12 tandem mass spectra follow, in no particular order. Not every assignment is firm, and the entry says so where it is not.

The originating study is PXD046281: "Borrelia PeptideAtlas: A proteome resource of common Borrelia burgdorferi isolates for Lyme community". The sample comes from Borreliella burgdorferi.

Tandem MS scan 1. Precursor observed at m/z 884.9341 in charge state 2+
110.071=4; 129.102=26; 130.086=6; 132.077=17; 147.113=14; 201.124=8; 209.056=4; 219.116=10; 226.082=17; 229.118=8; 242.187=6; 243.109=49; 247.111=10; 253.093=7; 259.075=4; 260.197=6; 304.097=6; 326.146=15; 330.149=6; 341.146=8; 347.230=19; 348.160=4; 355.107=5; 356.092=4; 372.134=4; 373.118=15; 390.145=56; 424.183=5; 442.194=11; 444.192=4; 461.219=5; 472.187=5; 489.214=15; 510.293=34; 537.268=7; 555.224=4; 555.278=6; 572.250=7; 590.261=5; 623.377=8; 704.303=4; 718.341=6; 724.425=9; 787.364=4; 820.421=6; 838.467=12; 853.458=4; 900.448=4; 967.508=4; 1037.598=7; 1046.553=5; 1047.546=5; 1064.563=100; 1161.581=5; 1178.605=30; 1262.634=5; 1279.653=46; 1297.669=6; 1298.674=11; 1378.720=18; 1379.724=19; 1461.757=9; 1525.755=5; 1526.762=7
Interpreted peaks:
- 147.113: y1 +K
- 260.197: y2 +I
- 347.230: y3 +S
- 510.293: y4 +Y
- 623.377: y5 +I
- 724.425: y6 +T
- 838.467: y7 +N
- 967.508: y8 +E
- 1064.563: y9 +P
- 1178.605: y10 +N
- 1279.653: y11 +T
- 1378.720: y12 +V
- 1525.755: y13 +M[Oxidation]
- 243.109: b2 +NQ
- 390.145: b3 +M[Oxidation]
- 489.214: b4 +V
- 590.261: b5 +T
- 704.303: b6 +N
- 129.102: y1-H2O
- 130.086: y1-NH3
- 242.187: y2-H2O
- 1046.553: y9-H2O
- 1047.546: y9-NH3
- 1161.581: y10-NH3
- 1262.634: y11-NH3
- 1461.757: y13-CH4SO
- 226.082: b2-NH3
- 326.146: b3-CH4SO
- 372.134: b3-H2O
- 373.118: b3-NH3
- 472.187: b4-NH3
- 572.250: b5-H2O
- 461.219: a4
- 201.124: VT internal
- 219.116: M[Oxidation]V-CO internal
- 247.111: M[Oxidation]V internal
- 330.149: M[Oxidation]VT-H2O internal
- 341.146: NPE internal
- 348.160: M[Oxidation]VT internal
- 442.194: TNPE internal
- 555.278: PENTI internal
- 718.341: PENTIY internal
- 1379.724: y12 isotope
- 1526.762: y13 isotope
Peptide: NQM[Oxidation]VTNPENTIYSIK at M+1 (confidence 0.99)
Modified residues: oxidation on M3
Share of listed intensity explained: 85%
Neutral mass: 1767.854 Da (M+1 peak)

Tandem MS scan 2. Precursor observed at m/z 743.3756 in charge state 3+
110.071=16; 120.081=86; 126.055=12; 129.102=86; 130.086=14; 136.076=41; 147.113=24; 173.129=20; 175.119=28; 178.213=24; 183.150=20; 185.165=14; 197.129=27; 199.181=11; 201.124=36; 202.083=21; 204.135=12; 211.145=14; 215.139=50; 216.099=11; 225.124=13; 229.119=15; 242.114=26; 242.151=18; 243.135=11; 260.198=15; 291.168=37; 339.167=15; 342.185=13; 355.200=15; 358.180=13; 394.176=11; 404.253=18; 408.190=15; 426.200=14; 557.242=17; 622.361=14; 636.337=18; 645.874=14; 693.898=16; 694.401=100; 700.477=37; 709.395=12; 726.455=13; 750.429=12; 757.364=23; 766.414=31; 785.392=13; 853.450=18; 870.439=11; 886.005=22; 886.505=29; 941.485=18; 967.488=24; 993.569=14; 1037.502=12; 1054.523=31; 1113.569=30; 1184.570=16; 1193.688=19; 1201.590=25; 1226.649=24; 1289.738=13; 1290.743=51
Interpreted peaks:
- 147.113: y1 +K
- 204.135: y2 +G
- 291.168: y3 +S
- 404.253: y4 +I
- 622.361: y6 +AF
- 709.395: y7 +S
- 355.200: y7++
- 766.414: y8 +G
- 853.450: y9 +S
- 967.488: y10 +N
- 1054.523: y11 +S
- 1201.590: y12 +F
- 225.124: b2 +[Glu->pyro-Glu]-EI
- 339.167: b3 +N
- 426.200: b4 +S
- 636.337: b6 +PI
- 129.102: y1-H2O
- 130.086: y1-NH3
- 1037.502: y11-NH3
- 1184.570: y12-NH3
- 408.190: b4-H2O
- 197.129: a2
- 216.099: GSA internal
- 358.180: PIM[Oxidation] internal
- 120.081: imm F
Peptide: [Glu->pyro-Glu]-EINSPIM[Oxidation]IQFSNSGSAFISGK at M+3 (confidence 0.99)
Modified residues: cyclisation to pyroglutamate on the N-terminus and oxidation on M7
Share of listed intensity explained: 40%
Neutral mass: 2227.105 Da (M+3 peak)

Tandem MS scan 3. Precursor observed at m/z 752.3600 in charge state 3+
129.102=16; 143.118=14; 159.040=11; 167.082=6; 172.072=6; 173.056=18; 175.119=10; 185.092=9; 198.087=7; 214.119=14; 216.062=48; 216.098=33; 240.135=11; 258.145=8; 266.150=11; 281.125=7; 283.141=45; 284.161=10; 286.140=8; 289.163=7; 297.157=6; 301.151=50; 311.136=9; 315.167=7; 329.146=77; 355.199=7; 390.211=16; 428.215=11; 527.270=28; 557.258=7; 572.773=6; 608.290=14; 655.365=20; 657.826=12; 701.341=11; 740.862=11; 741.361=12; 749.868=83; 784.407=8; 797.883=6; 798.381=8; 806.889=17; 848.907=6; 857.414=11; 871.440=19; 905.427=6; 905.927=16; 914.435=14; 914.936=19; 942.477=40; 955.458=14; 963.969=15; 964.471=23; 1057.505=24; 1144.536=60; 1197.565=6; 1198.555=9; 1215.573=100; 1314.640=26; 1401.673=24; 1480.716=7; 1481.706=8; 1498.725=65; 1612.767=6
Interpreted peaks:
- 175.119: y1 +R
- 289.163: y2 +N
- 390.211: y3 +T
- 527.270: y4 +H
- 655.365: y5 +K
- 784.407: y6 +E
- 871.440: y7 +S
- 942.477: y8 +A
- 1057.505: y9 +D
- 1144.536: y10 +S
- 572.773: y10++
- 1215.573: y11 +A
- 608.290: y11++
- 1314.640: y12 +V
- 657.826: y12++
- 1401.673: y13 +S
- 701.341: y13++
- 1498.725: y14 +P
- 749.868: y14++
- 1612.767: y15 +N
- 806.889: y15++
- 857.414: y16++ +T
- 914.435: y17++ +N
- 963.969: y18++ +V
- 1198.555: y11-NH3
- 1480.716: y14-H2O
- 1481.706: y14-NH3
- 740.862: y14-H2O++
- 741.361: y14-NH3++
- 797.883: y15-H2O++
- 798.381: y15-NH3++
- 848.907: y16-NH3++
- 905.427: y17-H2O++
- 905.927: y17-NH3++
- 955.458: y18-NH3++
- 167.082: PS-H2O internal
- 185.092: PS internal
- 198.087: NT-H2O internal
- 214.119: VN internal
- 216.098: NT internal
- 240.135: EK-H2O internal
- 258.145: EK internal
- 266.150: PSV-H2O internal
- 284.161: PSV internal
- 297.157: VNT-H2O internal
- 315.167: VNT internal
- 355.199: PSVA internal
- 557.258: PSVASD internal
- 914.936: y17++ isotope
- 964.471: y18++ isotope
Peptide: [Acetyl]-DGIVNTNPSVASDASEKHTNR at M+1 (confidence 0.85); alternatively [Acetyl]-DGIVN[Deamidated]TNPSVASDASEKHTNR (confidence 0.15)
Either deamidation, or the instrument picked a heavier isotope.
Modified residues: acetylation on the N-terminus
Share of listed intensity explained: 74%
Neutral mass: 2254.058 Da (M+1 peak)

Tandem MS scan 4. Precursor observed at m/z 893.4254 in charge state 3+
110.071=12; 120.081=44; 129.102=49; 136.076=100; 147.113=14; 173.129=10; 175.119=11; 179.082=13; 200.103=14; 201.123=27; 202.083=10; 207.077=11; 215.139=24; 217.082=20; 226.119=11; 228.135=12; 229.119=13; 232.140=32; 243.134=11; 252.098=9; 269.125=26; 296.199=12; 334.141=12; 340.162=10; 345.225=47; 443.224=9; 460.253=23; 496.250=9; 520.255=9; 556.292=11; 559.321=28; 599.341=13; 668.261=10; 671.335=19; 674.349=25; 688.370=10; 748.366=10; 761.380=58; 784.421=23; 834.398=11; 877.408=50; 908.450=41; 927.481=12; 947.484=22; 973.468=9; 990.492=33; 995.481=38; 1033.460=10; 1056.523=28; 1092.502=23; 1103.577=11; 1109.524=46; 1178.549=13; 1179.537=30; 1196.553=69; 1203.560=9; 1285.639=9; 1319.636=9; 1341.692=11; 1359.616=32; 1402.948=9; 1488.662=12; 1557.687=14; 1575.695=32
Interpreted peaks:
- 175.119: y1 +R
- 232.140: y2 +G
- 345.225: y3 +I
- 460.253: y4 +D
- 559.321: y5 +V
- 674.349: y6 +D
- 761.380: y7 +S
- 908.450: y8 +F
- 995.481: y9 +S
- 1109.524: y10 +N
- 1196.553: y11 +S
- 1359.616: y12 +Y
- 1488.662: y13 +E
- 1575.695: y14 +S
- 1319.636: b11
- 443.224: y4-NH3
- 1092.502: y10-NH3
- 1178.549: y11-H2O
- 1179.537: y11-NH3
- 1557.687: y14-H2O
- 173.129: IS-CO internal
- 201.123: IS internal
- 202.083: SN internal
- 215.139: IE-CO internal
- 217.082: SE internal
- 229.119: DI internal
- 243.134: IE internal
- 120.081: imm F
- 136.076: imm Y
Peptide: [Acetyl]-YAN[Deamidated]KDIEIISEYSNSFSDVDIGR (confidence 0.99)
Modified residues: acetylation on the N-terminus and deamidation on N3
Share of listed intensity explained: 61%
Neutral mass: 2677.254 Da

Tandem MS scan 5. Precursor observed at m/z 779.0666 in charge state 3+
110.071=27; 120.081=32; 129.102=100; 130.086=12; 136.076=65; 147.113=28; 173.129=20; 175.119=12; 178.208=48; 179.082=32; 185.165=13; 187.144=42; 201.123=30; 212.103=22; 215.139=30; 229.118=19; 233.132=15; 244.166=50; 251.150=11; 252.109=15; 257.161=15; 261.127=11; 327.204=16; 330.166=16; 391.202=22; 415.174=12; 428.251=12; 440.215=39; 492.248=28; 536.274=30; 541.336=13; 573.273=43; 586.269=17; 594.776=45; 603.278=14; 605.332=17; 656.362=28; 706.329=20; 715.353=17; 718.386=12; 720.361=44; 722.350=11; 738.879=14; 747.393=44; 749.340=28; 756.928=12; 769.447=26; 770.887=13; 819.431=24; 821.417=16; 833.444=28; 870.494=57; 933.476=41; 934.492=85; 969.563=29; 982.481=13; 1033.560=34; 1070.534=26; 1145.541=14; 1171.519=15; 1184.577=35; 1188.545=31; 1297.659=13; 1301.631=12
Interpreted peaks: no ion series assigned
Peptide: no peptide assigned
Neutral mass: 2334.178 Da

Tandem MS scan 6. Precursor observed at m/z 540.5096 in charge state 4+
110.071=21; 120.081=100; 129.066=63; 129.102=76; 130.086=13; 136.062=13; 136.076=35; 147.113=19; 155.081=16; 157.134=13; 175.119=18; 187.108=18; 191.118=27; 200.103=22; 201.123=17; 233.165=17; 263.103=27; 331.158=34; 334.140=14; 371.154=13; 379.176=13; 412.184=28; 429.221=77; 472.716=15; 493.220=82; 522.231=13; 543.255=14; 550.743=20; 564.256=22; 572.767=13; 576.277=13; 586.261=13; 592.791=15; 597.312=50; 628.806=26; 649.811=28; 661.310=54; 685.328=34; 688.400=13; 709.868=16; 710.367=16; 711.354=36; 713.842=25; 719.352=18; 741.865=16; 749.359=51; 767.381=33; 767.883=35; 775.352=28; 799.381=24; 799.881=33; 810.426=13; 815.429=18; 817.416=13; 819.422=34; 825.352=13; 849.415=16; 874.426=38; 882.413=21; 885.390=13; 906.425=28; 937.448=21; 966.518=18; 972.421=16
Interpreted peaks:
- 175.119: y1 +R
- 379.176: y3 +GM[Oxidation]
- 493.220: y4 +N
- 564.256: y5 +A
- 661.310: y6 +P
- 331.158: y6++
- 775.352: y7 +N
- 874.426: y8 +V
- 741.865: y13++
- 799.381: y14++ +D
- 906.425: y16++ +DV
- 129.066: b2 +AG
- 200.103: b3 +A
- 586.261: b11++
- 749.359: b14++ +LVN
- 429.221: y4-CH4SO
- 597.312: y6-CH4SO
- 711.354: y7-CH4SO
- 810.426: y8-CH4SO
- 709.868: y13-CH4SO++
- 767.381: y14-CH4SO++
- 543.255: b6-H2O
- 334.140: AFD internal
- 110.071: imm H
- 120.081: imm F
- 710.367: y13-CH4SO++ isotope
- 767.883: y14-CH4SO++ isotope
- 799.881: y14++ isotope
Peptide: AGAFDVDSDRHLVNPANGM[Oxidation]R at M+1 (confidence 0.99)
Modified residues: oxidation on M19
Share of listed intensity explained: 56%
Neutral mass: 2158.009 Da (M+1 peak)

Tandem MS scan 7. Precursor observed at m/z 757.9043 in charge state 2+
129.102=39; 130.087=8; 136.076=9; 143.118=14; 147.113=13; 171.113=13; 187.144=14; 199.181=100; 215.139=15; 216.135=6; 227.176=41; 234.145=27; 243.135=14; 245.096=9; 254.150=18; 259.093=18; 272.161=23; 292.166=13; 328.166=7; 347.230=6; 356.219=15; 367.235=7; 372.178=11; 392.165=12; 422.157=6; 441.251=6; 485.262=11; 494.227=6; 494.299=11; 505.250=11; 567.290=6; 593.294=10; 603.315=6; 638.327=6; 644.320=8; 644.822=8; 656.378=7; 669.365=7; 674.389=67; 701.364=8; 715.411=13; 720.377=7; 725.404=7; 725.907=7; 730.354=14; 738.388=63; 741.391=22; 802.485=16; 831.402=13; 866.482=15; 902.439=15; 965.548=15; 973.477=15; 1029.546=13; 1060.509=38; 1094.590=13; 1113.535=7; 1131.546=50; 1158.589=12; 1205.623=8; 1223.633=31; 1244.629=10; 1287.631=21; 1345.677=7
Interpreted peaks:
- 147.113: y1 +K
- 234.145: y2 +S
- 347.230: y3 +L
- 494.299: y4 +F
- 738.388: y6 +PM[Oxidation]
- 866.482: y7 +K
- 1029.546: y8 +Y
- 1158.589: y9 +E
- 1287.631: y10 +E
- 644.320: y10++
- 227.176: b2 +II
- 356.219: b3 +E
- 485.262: b4 +E
- 129.102: y1-H2O
- 130.087: y1-NH3
- 216.135: y2-H2O
- 674.389: y6-CH4SO
- 720.377: y6-H2O
- 802.485: y7-CH4SO
- 965.548: y8-CH4SO
- 1094.590: y9-CH4SO
- 1223.633: y10-CH4SO
- 199.181: a2
- 725.404: p-CH4SO++
- 372.178: IEE internal
- 392.165: PM[Oxidation]F internal
- 422.157: EEY internal
- 505.250: PM[Oxidation]FL internal
- 136.076: imm Y
- 644.822: y10++ isotope
- 725.907: p-CH4SO++ isotope
Peptide: IIEEYKPM[Oxidation]FLSK at M+1 (confidence 0.99)
Modified residues: oxidation on M8
Share of listed intensity explained: 59%
Neutral mass: 1513.794 Da (M+1 peak)

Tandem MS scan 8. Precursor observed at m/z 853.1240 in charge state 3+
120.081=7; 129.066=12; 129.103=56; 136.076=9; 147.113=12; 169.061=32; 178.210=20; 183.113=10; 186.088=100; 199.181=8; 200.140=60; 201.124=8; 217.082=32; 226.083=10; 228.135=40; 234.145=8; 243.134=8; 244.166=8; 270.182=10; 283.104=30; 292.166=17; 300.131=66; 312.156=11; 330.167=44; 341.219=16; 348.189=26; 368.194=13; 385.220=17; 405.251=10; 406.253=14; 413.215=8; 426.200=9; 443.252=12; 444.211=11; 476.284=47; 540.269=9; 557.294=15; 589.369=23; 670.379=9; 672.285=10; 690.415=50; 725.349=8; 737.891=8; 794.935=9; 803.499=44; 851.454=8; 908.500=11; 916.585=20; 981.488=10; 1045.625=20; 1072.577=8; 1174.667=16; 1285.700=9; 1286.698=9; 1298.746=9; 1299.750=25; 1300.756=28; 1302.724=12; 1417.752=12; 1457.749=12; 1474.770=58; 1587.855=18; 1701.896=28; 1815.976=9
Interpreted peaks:
- 147.113: y1 +K
- 234.145: y2 +S
- 348.189: y3 +N
- 476.284: y4 +K
- 589.369: y5 +I
- 690.415: y6 +T
- 803.499: y7 +L
- 916.585: y8 +I
- 1045.625: y9 +E
- 1174.667: y10 +E
- 1302.724: y11 +Q
- 1417.752: y12 +D
- 1474.770: y13 +G
- 737.891: y13++
- 1587.855: y14 +L
- 1701.896: y15 +N
- 851.454: y15++
- 1072.577: y19++
- 186.088: b2 +GQ
- 300.131: b3 +N
- 413.215: b4 +I
- 129.103: y1-H2O
- 1285.700: y11-NH3
- 1457.749: y13-NH3
- 169.061: b2-NH3
- 283.104: b3-NH3
- 725.349: b7-NH3
- 385.220: a4
- 183.113: IS-H2O internal
- 200.140: NI-CO internal
- 201.124: IS internal
- 217.082: SE internal
- 228.135: NI internal
- 243.134: EL internal
- 312.156: ISE-H2O internal
- 330.167: ISE internal
- 341.219: LIN internal
- 443.252: ISEL internal
- 444.211: NISE internal
- 1286.698: y11-NH3 isotope
Peptide: GQNISELINLGDQEEILTIKNSK at M+1 (confidence 0.90)
Modified residues: none
Share of listed intensity explained: 78%
Neutral mass: 2556.350 Da (M+1 peak)

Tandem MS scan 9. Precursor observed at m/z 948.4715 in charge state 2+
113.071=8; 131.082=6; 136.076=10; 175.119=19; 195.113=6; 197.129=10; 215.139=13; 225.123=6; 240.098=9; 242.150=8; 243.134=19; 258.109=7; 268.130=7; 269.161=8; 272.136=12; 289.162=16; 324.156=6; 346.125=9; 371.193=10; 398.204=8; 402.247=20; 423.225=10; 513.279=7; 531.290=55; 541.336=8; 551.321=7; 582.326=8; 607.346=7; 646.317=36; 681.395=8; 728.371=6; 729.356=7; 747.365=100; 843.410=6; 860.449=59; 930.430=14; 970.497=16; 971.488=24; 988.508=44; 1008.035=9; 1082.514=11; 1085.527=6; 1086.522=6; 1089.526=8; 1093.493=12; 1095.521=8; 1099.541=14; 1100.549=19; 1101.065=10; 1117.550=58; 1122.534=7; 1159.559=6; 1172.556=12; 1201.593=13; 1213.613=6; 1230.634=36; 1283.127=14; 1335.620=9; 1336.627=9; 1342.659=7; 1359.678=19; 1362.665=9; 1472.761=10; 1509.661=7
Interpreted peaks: no ion series assigned
Peptide: no confident match
Neutral mass: 1894.928 Da

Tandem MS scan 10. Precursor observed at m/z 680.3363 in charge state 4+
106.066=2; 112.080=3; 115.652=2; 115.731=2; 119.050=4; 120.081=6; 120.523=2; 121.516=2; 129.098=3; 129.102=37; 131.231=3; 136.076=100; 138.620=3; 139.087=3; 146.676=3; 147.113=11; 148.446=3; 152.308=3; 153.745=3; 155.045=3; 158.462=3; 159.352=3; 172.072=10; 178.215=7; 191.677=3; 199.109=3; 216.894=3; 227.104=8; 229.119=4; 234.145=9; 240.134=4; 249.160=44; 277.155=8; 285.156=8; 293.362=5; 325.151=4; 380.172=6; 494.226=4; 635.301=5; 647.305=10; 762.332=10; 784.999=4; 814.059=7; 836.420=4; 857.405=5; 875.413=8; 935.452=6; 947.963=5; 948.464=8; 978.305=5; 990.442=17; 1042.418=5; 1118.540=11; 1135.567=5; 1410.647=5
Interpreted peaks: no ion series assigned
Peptide: not identified
Neutral mass: 2717.316 Da

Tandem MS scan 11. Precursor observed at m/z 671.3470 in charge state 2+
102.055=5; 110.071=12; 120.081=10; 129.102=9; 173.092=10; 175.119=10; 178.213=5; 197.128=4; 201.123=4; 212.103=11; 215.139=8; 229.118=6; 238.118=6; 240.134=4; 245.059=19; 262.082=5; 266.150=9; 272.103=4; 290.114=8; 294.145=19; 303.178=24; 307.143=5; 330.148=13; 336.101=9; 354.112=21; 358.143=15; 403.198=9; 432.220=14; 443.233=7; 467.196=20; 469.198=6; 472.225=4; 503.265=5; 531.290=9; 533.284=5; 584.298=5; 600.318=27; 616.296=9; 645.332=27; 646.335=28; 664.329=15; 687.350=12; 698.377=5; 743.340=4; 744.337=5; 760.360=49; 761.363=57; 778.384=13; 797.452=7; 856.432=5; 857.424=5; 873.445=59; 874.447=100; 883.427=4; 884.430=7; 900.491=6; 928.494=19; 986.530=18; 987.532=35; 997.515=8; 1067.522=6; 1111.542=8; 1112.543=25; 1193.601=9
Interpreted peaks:
- 175.119: y1 +R
- 533.284: y4 +INM
- 761.363: y6 +NN
- 874.447: y7 +L
- 987.532: y8 +L
- 240.134: b2 +[Glu->pyro-Glu]-EK
- 584.298: b10++
- 744.337: y6-NH3
- 857.424: y7-NH3
- 102.055: imm E
Peptide: [Glu->pyro-Glu]-EKN[Deamidated]LLNNINMR (confidence 0.90)
Modified residues: cyclisation to pyroglutamate on the N-terminus and deamidation on N3
Share of listed intensity explained: 25%
Neutral mass: 1340.679 Da

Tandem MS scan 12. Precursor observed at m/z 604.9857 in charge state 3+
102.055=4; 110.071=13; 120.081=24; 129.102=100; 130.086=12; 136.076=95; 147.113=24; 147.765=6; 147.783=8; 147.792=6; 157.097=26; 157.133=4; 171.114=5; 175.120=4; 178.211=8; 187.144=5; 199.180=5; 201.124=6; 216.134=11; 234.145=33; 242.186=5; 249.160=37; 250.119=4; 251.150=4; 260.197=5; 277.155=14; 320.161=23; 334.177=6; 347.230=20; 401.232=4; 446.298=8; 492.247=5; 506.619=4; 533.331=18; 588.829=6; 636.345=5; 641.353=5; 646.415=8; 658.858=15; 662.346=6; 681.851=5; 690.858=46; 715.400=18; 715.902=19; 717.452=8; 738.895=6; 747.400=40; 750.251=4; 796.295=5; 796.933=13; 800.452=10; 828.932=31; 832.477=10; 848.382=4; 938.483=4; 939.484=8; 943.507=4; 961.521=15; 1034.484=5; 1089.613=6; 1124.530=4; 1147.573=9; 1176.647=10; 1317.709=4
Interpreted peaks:
- 147.113: y1 +K
- 234.145: y2 +S
- 347.230: y3 +L
- 446.298: y4 +V
- 533.331: y5 +S
- 646.415: y6 +L
- 717.452: y7 +A
- 832.477: y8 +D
- 961.521: y9 +E
- 1089.613: y10 +K
- 1176.647: y11 +S
- 588.829: y11++
- 662.346: y12++ +M[Oxidation]
- 690.858: y13++ +G
- 747.400: y14++ +L
- 828.932: y15++ +Y
- 129.102: y1-H2O
- 130.086: y1-NH3
- 216.134: y2-H2O
- 943.507: y9-H2O
- 658.858: y13-CH4SO++
- 681.851: y13-H2O++
- 715.400: y14-CH4SO++
- 796.933: y15-CH4SO++
- 171.114: LG internal
- 201.124: LS internal
- 249.160: YL-CO internal
- 277.155: YL internal
- 334.177: YLG internal
- 102.055: imm E
- 136.076: imm Y
- 715.902: y14-CH4SO++ isotope
Peptide: [Acetyl]-LYLGM[Oxidation]SKEDALSVLSK at M+1 (confidence 0.99)
Modified residues: acetylation on the N-terminus and oxidation on M5
Share of listed intensity explained: 73%
Neutral mass: 1811.935 Da (M+1 peak)